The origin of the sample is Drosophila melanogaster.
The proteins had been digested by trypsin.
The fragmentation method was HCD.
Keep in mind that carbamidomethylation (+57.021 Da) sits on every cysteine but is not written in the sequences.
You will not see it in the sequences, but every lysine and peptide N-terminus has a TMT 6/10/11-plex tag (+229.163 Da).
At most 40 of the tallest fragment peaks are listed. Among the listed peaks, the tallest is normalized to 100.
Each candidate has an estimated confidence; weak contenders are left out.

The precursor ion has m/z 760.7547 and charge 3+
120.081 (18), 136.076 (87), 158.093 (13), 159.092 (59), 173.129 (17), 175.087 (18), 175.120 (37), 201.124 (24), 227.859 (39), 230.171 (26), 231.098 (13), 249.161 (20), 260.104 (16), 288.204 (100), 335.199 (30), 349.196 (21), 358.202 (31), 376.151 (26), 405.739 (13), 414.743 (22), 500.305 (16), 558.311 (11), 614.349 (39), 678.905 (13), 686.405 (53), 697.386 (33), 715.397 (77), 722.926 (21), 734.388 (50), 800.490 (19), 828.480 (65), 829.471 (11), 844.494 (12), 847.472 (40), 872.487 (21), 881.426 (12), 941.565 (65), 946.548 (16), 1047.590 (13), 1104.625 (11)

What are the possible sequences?
NVGNTILYETVLSIMDIR
Confidence: very high

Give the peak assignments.
136.08 (Imm-Y) | 158.09 (y1-NH3) | 173.13 (internal TV-CO) | 175.12 (y1) | 201.12 (internal TV) | 230.17 (intact tag) | 231.10 (internal ET) | 288.20 (y2) | 500.31 (b3) | 614.35 (b4) | 697.39 (b5-H2O) | 715.40 (b5) | 734.39 (y6) | 800.49 (a6) | 828.48 (b6) | 847.47 (y7) | 941.57 (b7) | 946.55 (y8) | 1047.59 (y9) | 1104.63 (b8)

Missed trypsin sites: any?
There are none.

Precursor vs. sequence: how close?
That is an error of +1.1 ppm, since the calculated m/z is 760.7539.